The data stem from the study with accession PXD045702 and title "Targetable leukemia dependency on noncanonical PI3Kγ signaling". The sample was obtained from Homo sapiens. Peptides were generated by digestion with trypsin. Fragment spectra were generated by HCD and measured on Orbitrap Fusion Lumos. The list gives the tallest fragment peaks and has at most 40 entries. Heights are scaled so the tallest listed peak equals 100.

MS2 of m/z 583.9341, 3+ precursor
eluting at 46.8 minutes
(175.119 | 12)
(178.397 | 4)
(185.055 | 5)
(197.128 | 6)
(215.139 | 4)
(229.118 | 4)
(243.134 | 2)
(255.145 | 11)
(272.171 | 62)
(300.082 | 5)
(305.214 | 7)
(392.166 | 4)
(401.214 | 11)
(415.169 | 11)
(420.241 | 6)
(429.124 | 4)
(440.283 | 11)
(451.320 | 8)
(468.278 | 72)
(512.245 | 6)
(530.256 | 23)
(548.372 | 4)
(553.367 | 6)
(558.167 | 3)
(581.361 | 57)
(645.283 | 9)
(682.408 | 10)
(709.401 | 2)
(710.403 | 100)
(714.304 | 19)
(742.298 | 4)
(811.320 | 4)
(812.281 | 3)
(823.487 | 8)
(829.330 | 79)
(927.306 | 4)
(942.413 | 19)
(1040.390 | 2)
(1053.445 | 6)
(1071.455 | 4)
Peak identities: 175.119 -> y(1) +R, 272.171 -> y(2) +P, 401.214 -> y(3) +E, 530.256 -> y(4) +E, 645.283 -> y(5) +D, 812.281 -> y(6) +S(ph), 927.306 -> y(7) +D, 1040.390 -> y(8) +I, 468.278 -> b(1) +(tmtpro)-Y, 581.361 -> b(2) +I, 710.403 -> b(3) +E, 823.487 -> b(4) +I, 255.145 -> y(2)-NH3, 512.245 -> y(4)-H2O, 714.304 -> y(6)-H3PO4, 829.330 -> y(7)-H3PO4, 415.169 -> y(7)-H3PO4^2, 942.413 -> y(8)-H3PO4, 1071.455 -> y(9)-H3PO4, 440.283 -> a(1), 553.367 -> a(2), 682.408 -> a(3), 215.139 -> internal-IE-CO, 229.118 -> internal-ID, 243.134 -> internal-IE, 305.214 -> tag ion
Plausible peptides:
#1 (tmtpro)-YIEIDS(ph)DEEPR (prob. 99%)
PTMs: a TMTpro tag on the N-terminus and phosphorylation on S6
Explained intensity: 90%
Cleavages seen: 10 of 10
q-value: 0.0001
Source protein: Protein SDA1 homolog (SDAD1, Q9NVU7)
Protein's organism: Homo sapiens
Precursor neutral mass: 1748.780 Da
Residues the ladder does not order: none